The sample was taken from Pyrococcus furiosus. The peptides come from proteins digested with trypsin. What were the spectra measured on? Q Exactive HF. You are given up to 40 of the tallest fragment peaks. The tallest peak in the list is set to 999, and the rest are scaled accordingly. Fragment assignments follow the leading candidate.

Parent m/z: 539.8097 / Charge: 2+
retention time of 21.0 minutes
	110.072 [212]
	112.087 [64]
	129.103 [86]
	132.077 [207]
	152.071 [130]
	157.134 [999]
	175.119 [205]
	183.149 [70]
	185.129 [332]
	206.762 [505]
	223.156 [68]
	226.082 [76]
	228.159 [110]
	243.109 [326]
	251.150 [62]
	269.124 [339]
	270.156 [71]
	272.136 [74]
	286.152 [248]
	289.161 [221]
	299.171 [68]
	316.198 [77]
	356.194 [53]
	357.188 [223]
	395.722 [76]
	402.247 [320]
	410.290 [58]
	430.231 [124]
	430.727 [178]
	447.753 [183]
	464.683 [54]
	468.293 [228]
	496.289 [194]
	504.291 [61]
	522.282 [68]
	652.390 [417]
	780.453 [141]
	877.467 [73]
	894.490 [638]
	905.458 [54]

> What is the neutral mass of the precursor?
It is 1077.605 Da, since (m/z − 1.00728) × 2 gives that value.

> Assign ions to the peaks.
- y1 +R, 175.12
- y2 +N, 289.16
- y3 +I, 402.25
- y4++ +H, 270.16
- y5 +L, 652.39
- y6 +Q, 780.45
- y7 +N, 894.49
- y7++, 447.75
- y8++ +I, 504.29
- b2 +AI, 185.13
- b3 +N, 299.17
- y2-NH3, 272.14
- y4-NH3, 522.28
- y7-NH3, 877.47
- a2, 157.13
- LH-CO internal, 223.16
- NQ internal, 243.11
- LH internal, 251.15
- INQ internal, 356.19
- imm(H), 110.07
- imm(R-NH3), 112.09

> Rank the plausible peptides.
AINQLHINR - 0.99

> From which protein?
tRNA-splicing endonuclease (endA, Q8U429), residues 21 to 29.

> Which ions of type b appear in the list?
b2 and b3.

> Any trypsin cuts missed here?
The peptide contains none.